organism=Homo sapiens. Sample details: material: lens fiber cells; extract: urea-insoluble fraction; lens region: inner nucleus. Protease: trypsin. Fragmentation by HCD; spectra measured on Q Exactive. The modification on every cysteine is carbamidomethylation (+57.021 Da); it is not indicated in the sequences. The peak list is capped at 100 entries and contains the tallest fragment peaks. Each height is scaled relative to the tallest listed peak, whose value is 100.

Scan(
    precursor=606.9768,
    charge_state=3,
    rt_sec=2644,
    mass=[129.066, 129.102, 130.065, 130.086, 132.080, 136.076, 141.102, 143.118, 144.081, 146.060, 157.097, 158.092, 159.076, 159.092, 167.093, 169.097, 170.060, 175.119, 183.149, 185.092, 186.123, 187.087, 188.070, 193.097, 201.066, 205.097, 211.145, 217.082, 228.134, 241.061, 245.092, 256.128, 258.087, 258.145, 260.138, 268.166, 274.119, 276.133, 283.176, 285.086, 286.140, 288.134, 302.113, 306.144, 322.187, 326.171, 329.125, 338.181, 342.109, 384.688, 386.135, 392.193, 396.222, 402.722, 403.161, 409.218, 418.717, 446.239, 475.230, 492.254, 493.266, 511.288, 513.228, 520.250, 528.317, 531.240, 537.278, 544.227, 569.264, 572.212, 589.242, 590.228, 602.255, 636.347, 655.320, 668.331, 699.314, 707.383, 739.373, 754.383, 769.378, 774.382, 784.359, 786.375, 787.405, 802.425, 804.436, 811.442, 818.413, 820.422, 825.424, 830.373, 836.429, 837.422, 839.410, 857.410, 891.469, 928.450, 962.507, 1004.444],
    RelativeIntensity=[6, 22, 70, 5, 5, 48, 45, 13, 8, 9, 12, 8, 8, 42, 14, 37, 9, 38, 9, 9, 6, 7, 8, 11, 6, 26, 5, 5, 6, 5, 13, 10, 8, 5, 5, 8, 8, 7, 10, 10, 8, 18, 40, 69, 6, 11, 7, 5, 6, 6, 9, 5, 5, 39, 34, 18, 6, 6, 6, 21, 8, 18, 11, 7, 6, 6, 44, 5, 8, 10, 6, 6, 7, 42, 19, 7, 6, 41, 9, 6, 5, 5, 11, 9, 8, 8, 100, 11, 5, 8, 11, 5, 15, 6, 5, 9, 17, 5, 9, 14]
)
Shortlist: no reliable match
Neutral mass: 1817.909 Da